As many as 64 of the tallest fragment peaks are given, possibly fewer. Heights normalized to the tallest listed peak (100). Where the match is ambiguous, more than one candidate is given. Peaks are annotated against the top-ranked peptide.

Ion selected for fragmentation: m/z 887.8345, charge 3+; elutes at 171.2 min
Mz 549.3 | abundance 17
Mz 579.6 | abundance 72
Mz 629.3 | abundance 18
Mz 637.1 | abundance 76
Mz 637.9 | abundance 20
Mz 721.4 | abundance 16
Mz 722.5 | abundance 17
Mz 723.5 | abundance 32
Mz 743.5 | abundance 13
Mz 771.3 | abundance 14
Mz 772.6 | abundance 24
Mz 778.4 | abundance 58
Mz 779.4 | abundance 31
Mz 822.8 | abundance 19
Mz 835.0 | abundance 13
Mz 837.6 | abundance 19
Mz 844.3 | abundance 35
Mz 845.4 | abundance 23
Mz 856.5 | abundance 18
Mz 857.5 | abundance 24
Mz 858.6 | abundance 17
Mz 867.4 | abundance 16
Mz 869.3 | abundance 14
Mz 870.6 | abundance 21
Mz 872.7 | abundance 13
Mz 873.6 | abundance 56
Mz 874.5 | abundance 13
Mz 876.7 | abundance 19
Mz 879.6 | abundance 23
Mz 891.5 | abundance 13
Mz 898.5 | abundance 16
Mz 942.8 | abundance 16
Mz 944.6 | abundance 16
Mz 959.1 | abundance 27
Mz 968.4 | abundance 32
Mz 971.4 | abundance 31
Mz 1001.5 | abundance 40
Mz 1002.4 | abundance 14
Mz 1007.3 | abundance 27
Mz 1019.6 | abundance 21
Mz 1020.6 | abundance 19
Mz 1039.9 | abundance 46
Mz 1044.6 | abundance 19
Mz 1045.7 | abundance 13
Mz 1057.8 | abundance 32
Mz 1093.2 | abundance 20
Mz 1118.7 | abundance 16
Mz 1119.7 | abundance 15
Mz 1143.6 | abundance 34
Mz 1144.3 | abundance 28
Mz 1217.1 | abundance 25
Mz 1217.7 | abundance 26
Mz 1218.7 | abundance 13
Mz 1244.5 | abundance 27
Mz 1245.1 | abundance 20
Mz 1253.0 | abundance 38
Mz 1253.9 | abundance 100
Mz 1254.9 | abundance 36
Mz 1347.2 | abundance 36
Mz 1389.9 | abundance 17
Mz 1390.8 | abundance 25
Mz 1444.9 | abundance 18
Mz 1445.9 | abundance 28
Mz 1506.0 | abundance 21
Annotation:
629.3 y3 +PK(tmt)R
743.5 y4 +N
844.3 y5 +T
1044.6 y7 +TV
579.6 y8(2+) +L
637.1 y9(2+) +D
1444.9 y11 +GD
772.6 y12(2+) +V
942.8 y15(2+) +IQV
971.4 y16(2+) +G
1143.6 y20(2+)
549.3 b3 +(tmt)-FTA
721.4 b5 +TA
778.4 b6 +G
891.5 b7 +I
1019.6 b8 +Q
1118.7 b9 +V
1217.7 b10 +V
1389.9 b12 +GD
1244.5 b20(2+)
779.4 b6 M+1
845.4 y5 M+1
1045.7 y7 M+1
1218.7 b10 M+1
Best match: (tmt)-FTATAGIQVVGDDLTVTNPK(tmt)R (confidence 0.99)
Elemental formula: C112[13C]8H199N29[15N]2O36; Monoisotopic mass: 2660.4903 Da; Precursor mass error: -3.2 ppm; Intensity explained: 39%; Cleavages seen: 15 of 20; Observed mass: 2660.482 Da; Order not shown by the fragments: T2-A3, T4-A5, G11-D12, T15-V16, P19-K20

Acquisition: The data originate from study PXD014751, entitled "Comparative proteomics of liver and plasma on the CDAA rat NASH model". This sample is of Rattus norvegicus origin. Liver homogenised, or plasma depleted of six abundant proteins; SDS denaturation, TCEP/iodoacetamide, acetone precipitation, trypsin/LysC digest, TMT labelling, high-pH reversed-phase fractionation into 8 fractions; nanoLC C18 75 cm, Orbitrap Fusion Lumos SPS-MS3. Sample details: strain: Han Wistar (RjHan:WI); time: 12 weeks on diet; diet: CDAA and CSAA animals mixed in one TMT plex. Proteolytic enzyme: trypsin. Setup: Orbitrap Fusion Lumos, CID. Fragments were measured at unit resolution, so match them within 0.5 m/z.